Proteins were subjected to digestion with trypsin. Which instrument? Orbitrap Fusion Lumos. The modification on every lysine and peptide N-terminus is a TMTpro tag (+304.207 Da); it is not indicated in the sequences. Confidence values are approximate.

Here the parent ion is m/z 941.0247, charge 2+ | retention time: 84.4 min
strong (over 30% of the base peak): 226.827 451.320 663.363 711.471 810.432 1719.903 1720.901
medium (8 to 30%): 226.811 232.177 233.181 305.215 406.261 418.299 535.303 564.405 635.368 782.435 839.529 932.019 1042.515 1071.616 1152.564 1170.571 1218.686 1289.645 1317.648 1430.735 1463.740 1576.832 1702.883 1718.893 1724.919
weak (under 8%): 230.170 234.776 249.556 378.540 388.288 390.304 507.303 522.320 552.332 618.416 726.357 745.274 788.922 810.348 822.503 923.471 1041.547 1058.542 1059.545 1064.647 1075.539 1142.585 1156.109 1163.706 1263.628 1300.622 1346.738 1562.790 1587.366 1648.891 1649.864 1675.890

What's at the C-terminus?
Residue: lysine (K).

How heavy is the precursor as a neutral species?
Taking the proton mass 1.00728 off the m/z and then multiplying by 2 gives 1880.035 Da.

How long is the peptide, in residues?
Number of residues: 10.

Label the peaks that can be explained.
451.320 (y1 +K) | 564.405 (y2 +L) | 711.471 (y3 +F) | 839.529 (y4 +Q) | 1071.616 (y6 +MT) | 1218.686 (y7 +F) | 1346.738 (y8 +Q) | 406.261 (b1 +T) | 535.303 (b2 +E) | 663.363 (b3 +Q) | 810.432 (b4 +F) | 1042.515 (b6 +MT) | 1170.571 (b7 +Q) | 1317.648 (b8 +F) | 1430.735 (b9 +L) | 822.503 (y4-NH3) | 1152.564 (b7-H2O) | 1300.622 (b8-NH3) | 635.368 (a3) | 782.435 (a4) | 1142.585 (a7) | 1289.645 (a8) | 932.019 (precursor-H2O²⁺) | 305.215 (tag ion)

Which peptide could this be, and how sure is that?
TEQFMTQFLK
Probability correct: 99%

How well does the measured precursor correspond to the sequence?
Taking 941.0254 as the calculated m/z, the error equals -0.8 ppm.

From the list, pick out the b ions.
b1, b2, b3, b4, b6, b7, b8 and b9.

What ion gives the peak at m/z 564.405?
m/z 564.405 is y2: the last 2 residues (LK), charge 1+.

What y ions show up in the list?
y1, y2, y3, y4, y6, y7 and y8.